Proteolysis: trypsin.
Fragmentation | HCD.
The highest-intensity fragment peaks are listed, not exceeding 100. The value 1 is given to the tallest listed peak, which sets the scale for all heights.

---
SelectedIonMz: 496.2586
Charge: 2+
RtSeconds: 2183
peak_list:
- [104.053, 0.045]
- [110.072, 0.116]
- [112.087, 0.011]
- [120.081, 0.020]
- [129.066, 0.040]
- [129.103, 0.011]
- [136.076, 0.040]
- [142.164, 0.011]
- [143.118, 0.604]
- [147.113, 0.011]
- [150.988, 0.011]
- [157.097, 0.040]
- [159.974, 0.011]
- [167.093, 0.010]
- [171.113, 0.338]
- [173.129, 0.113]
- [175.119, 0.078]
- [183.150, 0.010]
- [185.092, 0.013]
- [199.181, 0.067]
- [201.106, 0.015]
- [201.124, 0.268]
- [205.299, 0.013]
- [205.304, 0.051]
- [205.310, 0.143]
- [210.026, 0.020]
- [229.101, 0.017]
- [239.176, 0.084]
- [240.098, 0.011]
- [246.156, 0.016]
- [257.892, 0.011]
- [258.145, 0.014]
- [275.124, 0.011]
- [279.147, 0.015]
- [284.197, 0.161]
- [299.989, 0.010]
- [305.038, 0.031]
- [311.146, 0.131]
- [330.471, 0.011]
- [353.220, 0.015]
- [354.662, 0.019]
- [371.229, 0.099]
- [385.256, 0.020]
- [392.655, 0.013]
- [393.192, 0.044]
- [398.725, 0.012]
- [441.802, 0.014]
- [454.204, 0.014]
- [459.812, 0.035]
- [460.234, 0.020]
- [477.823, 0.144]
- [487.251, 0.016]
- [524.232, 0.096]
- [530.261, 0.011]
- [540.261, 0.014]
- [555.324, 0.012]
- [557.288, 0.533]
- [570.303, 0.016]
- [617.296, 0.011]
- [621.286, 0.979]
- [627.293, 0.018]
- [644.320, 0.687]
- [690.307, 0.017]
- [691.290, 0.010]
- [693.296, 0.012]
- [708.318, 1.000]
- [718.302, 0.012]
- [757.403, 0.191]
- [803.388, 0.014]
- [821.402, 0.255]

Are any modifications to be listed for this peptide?
Yes. Modification entry: oxidation on M7.

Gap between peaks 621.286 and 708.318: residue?
Delta = 87.032; match: serine (S) (residue mass 87.032).

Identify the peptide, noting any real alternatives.
GLISPMM[Oxidation]AR (95%)

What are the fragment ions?
104.05,immonium M
112.09,immonium R-NH3
143.12,a2
157.10,int SP-CO
171.11,b2
173.13,int IS-CO
175.12,y1
185.09,int SP
201.11,int PM-CO
201.12,int IS
229.10,int PM
246.16,y2
279.15,y5-CH4SO++
284.20,b3
311.15,y5++
353.22,b4-H2O
354.66,y6++
371.23,b4
393.19,y3
460.23,y4-CH4SO
487.25,precursor-H2O++
524.23,y4
557.29,y5-CH4SO
621.29,y5
644.32,y6-CH4SO
690.31,y6-H2O
691.29,y6-NH3
708.32,y6
757.40,y7-CH4SO
803.39,y7-H2O
821.40,y7

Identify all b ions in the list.
b2, b3 and b4.

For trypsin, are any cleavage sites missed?
No site was missed.

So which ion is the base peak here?
mz=708.318; ion=y6; description=the last 6 residues (SPMMAR), charge 1+